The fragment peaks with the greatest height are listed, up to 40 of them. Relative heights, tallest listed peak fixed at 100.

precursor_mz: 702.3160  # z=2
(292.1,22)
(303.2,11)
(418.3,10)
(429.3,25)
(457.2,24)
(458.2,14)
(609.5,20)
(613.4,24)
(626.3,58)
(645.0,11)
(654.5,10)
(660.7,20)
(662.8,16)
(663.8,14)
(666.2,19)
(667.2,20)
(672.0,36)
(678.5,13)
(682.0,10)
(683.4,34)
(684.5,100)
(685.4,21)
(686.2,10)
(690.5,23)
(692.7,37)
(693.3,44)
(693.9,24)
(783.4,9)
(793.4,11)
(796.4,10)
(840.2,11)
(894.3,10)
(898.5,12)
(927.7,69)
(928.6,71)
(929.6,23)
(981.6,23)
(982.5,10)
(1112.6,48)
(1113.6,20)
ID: YQMSTDFIDQR (0.99)
Modifications: none; Molecular formula: C60H90N16O21S; Calculated mass: 1402.6187 Da; Error: -0.9 ppm; Intensity explained: 22%; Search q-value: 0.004; Protein: Uncharacterized protein (CHLRE_06g281050v5, A8J216); Observed mass: 1402.617 Da
Assignments: {"y2": 303.2, "y3": 418.3, "y5": 678.5, "y6": 793.4, "y7": 894.3, "y8": 981.6, "y9": 1112.6, "b2": 292.1, "parent-18^2+": 693.3, "y8 M+1": 982.5, "y9 M+1": 1113.6}

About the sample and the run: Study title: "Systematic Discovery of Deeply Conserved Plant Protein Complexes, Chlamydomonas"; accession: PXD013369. Source organism: Chlamydomonas reinhardtii. Proteolysis: trypsin. Expect fragment mass errors of up to 0.5 m/z.